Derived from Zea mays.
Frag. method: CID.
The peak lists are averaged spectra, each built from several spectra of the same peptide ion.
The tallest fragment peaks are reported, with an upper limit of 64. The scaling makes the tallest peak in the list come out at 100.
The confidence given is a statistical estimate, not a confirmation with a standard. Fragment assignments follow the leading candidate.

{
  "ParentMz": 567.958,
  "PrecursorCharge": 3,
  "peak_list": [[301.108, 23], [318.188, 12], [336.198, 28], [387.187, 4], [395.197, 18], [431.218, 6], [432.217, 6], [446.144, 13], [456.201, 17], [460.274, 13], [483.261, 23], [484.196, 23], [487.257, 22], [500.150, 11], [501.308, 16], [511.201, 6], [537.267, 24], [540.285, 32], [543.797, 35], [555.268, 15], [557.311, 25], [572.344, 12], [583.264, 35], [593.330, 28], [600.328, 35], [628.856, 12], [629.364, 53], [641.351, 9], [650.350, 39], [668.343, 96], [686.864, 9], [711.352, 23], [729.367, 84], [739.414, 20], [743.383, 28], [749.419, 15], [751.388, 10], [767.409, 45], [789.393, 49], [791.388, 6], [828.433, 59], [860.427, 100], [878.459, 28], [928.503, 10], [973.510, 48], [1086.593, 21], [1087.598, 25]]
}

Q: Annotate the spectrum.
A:
501.308 → y4
572.344 → y5 +A
629.364 → y6 +G
789.393 → y7 +C(cam)
395.197 → y7++
860.427 → y8 +A
973.510 → y9 +L
487.257 → y9++
1086.593 → y10 +I
543.797 → y10++
593.330 → y11++ +V
628.856 → y12++ +A
743.383 → y14++ +ND
446.144 → b4
500.150 → b5-NH3
301.108 → internal-NDA
1087.598 → y10 isotope

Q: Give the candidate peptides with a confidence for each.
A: SENDAVILAC(cam)GATKPR [0.99]